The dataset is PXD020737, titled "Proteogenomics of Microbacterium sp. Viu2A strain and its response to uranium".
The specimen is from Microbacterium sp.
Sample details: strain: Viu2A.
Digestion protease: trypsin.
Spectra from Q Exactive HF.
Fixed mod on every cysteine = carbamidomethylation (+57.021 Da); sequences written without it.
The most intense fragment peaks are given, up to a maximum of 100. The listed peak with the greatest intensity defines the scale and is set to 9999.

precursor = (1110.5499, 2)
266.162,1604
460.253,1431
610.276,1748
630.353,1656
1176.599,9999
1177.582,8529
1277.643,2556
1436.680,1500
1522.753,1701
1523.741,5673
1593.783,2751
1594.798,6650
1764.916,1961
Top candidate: AAENAGIASSATPTGSGFGLGGGAAK
Confidence: 60%
Observed mass: 2219.085 Da
Peak assignments:
460.253	y6+
610.276	b7-NH3+
630.353	y8+
1176.599	y14+
1277.643	y15+
1522.753	y18+
1593.783	y19+